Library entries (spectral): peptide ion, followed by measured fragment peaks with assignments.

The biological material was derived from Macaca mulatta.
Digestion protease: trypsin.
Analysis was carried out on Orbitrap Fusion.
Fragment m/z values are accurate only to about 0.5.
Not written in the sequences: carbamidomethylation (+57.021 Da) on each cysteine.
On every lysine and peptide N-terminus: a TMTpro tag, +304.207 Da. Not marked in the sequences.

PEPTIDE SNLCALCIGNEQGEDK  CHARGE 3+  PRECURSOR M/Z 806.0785
418.2, 10;
425.7, 10;
451.3, 38 y1;
482.3, 22;
516.8, 21;
548.3, 14 y2-H2O;
562.2, 31 y7^2 or b7^2;
562.8, 16;
566.3, 81 y2;
567.3, 19 y2 13C;
573.3, 33;
573.8, 22;
578.3, 19;
582.3, 11;
590.8, 31 y8^2;
591.3, 13;
618.8, 16 b8^2;
619.4, 33 b3;
647.3, 31 y9^2 or b9^2;
647.8, 18;
695.4, 24 y3;
719.0, 11;
727.3, 24 y10^2;
727.8, 16;
734.4, 21 y4-H2O;
752.4, 100 y4;
753.4, 36 y4 13C;
768.9, 85 b11^2;
769.4, 59;
769.9, 22;
770.4, 14;
779.4, 20 b4;
784.0, 10 y11^2;
794.4, 18;
795.0, 16;
824.4, 13;
824.9, 17;
850.4, 39 b5;
851.4, 15 b5 13C;
861.4, 25 b13^2;
861.9, 17;
862.4, 18;
863.5, 15;
880.4, 48 y5;
881.5, 13 y5 13C;
925.9, 11 b14^2;
926.5, 13;
963.6, 77 b6;
964.6, 36 b6 13C;
965.5, 12;
1004.4, 11;
1009.5, 12 y6;
1032.5, 13;
1123.6, 49 y7 or b7;
1124.5, 20;
1163.5, 13;
1180.6, 47 y8;
1181.6, 20 y8 13C;
1236.6, 63 b8;
1237.6, 48 b8 13C;
1238.6, 16;
1293.7, 23 y9 or b9;
1294.7, 11;
1536.7, 12 b11
Certainty: 99%

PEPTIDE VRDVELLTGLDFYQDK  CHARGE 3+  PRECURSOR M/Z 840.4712
451.4, 49 y1;
452.2, 16;
565.4, 20 b7^2;
566.4, 60 y2;
594.0, 16;
644.4, 18 b9^2;
677.3, 18;
694.5, 55 y3;
695.6, 16 y3 13C;
701.0, 19 b10^2;
758.5, 100 b11^2;
759.0, 66;
759.4, 20;
781.3, 20;
800.0, 23;
800.7, 22;
807.9, 27;
813.1, 17;
820.0, 26;
821.1, 23;
821.5, 72;
822.5, 55;
823.5, 29;
823.9, 16;
828.0, 18;
828.6, 19;
832.0, 39 b12^2;
832.4, 22;
851.3, 23;
857.4, 44 y4;
859.3, 17;
868.7, 18;
877.5, 33;
879.9, 25;
890.5, 17;
900.5, 26;
905.3, 16;
906.4, 17;
910.2, 18;
912.8, 20;
913.5, 37 b13^2;
914.1, 43;
916.0, 18;
919.6, 18;
921.6, 18;
927.5, 20;
933.0, 16;
936.2, 17;
939.5, 16;
939.9, 23;
943.0, 16;
961.2, 23;
977.6, 42 b14^2;
978.5, 21;
985.7, 19;
986.3, 17;
1004.6, 20 y5;
1017.5, 18;
1035.1, 35 b15^2;
1035.6, 36;
1036.1, 17;
1104.4, 16;
1119.6, 27 y6;
1180.2, 17
Certainty: 99%

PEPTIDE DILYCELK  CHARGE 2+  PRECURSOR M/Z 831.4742
420.3, 68 b1;
451.4, 65 y1;
505.3, 10 a2;
533.4, 56 b2;
534.4, 7 b2 13C;
564.4, 44 y2;
646.4, 94 b3;
647.3, 14 b3 13C;
679.4, 13;
693.5, 28 y3;
765.3, 9;
776.5, 8;
781.5, 9 a4;
786.1, 8;
808.5, 9;
809.5, 84 b4;
810.1, 11;
810.5, 17;
810.9, 11;
813.5, 8;
814.5, 10;
816.2, 8;
816.8, 9;
820.0, 9;
822.1, 7;
822.5, 45 prec-H2O^2;
823.1, 19;
851.6, 8;
853.5, 68 y4;
854.5, 17 y4 13C;
915.2, 7;
932.8, 7;
941.5, 8;
969.6, 23 b5;
970.4, 11 b5 13C;
1007.5, 7;
1016.6, 100 y5;
1017.0, 9;
1017.5, 17;
1098.6, 66 b6;
1099.5, 15 b6 13C;
1129.7, 65 y6;
1130.7, 19 y6 13C;
1211.8, 93 b7;
1212.8, 22 b7 13C;
1242.7, 85 y7;
1243.3, 11;
1243.8, 22;
1357.8, 14;
1429.9, 17;
1430.9, 11;
1432.9, 22;
1500.0, 26;
1501.0, 70;
1501.9, 98;
1502.9, 65;
1504.0, 49;
1505.0, 73;
1505.9, 73;
1506.4, 7;
1506.9, 100;
1507.9, 72;
1508.4, 14;
1509.0, 9
Certainty: 99%